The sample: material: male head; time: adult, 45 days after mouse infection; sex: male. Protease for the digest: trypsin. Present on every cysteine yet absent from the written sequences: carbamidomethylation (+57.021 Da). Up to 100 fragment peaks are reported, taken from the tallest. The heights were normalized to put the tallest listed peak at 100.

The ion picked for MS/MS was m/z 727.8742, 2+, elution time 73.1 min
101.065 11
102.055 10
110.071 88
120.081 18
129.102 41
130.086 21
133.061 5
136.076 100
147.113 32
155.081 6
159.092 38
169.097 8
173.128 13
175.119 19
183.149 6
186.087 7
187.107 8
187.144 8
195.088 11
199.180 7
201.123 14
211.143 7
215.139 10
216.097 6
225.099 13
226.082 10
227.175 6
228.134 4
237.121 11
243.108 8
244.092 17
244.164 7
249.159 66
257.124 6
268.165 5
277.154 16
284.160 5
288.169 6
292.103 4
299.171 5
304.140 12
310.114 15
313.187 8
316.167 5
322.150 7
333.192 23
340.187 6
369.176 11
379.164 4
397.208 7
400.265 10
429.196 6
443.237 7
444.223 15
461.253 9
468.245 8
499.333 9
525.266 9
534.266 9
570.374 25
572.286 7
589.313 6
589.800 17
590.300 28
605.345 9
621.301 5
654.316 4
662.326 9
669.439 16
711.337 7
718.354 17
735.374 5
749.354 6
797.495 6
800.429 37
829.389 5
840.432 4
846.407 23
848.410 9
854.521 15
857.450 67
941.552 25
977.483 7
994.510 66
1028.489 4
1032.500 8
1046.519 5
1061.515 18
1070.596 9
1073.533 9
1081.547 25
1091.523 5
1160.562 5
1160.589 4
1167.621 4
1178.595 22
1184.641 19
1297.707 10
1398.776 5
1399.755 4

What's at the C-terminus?
Lysine, written K.

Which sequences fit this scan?
YLPSHGPLEQWK, 99%

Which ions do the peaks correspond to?
- imm(E), 102.055
- imm(H), 110.071
- y1-H2O+, 129.102
- y1-NH3+, 130.086
- imm(Y), 136.076
- y1+, 147.113
- int. GP, 155.081
- imm(W), 159.092
- int. LP-CO, 183.149
- int. HG, 195.088
- int. LP, 211.143
- int. SH, 225.099
- a2+, 249.159
- int. GPL, 268.165
- b2+, 277.154
- int. PSH-H2O, 304.140
- y2-NH3+, 316.167
- int. PSH, 322.150
- y2+, 333.192
- int. PLE, 340.187
- int. GPLE, 397.208
- y3-H2O+, 443.237
- y3-NH3+, 444.223
- y3+, 461.253
- int. PLEQ, 468.245
- y4-H2O+, 572.286
- int. PSHGPL, 589.313
- y10++, 589.800
- y4+, 590.300
- y6+, 800.429
- y7-NH3+, 840.432
- y7+, 857.450
- y8-NH3+, 977.483
- b9+, 994.510
- y9+, 1081.547
- y10-H2O+, 1160.589
- y10+, 1178.595
Likely interfering peptide: VDQNQSLTLNESGQVAVRPK, charge 3, m/z 728.38; its peaks: y2+ 244.164, y3+ 400.265, y4+ 499.333, y5+ 570.374, y6+ 669.439, y7+ 797.495, y8+ 854.521, y9+ 941.552, y10+ 1070.596, y11+ 1184.641, y13+ 1398.776